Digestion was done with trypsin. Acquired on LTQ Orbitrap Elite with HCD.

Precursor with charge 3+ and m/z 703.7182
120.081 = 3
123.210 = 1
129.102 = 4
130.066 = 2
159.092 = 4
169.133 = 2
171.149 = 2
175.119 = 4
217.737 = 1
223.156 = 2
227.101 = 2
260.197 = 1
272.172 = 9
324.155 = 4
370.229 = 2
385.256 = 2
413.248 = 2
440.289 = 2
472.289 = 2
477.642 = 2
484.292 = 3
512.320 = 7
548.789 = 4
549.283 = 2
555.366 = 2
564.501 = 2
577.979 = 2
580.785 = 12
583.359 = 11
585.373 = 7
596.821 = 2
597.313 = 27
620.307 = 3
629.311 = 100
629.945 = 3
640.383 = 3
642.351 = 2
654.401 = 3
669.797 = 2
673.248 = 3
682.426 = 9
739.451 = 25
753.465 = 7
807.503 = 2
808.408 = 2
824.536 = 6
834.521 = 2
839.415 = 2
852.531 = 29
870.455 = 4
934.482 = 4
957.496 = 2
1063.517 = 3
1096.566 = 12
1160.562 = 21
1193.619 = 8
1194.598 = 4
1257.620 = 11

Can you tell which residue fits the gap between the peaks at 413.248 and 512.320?
Taking the difference yields 99.072, in agreement with valine (V), residue mass 99.068.

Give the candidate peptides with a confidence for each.
AGGKVVAVGLPPESM[Oxidation]DLSIPR - 99%

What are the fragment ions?
175.119	y1
272.172	y2
385.256	y3
472.289	y4
585.373	y5
1063.517	y9
1160.562	y10
580.785	y10++
1257.620	y11
629.311	y11++
413.248	b5
512.320	b6
583.359	b7
682.426	b8
739.451	b9
370.229	b9++
852.531	b10
1096.566	y10-CH4SO
548.789	y10-CH4SO++
1193.619	y11-CH4SO
597.313	y11-CH4SO++
620.307	y11-H2O++
834.521	b10-H2O
555.366	a7
824.536	a10
227.101	int. PE
324.155	int. PPE
673.248	int. PPESM[Oxidation]D

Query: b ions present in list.
b5, b6, b7, b8, b9 and b10.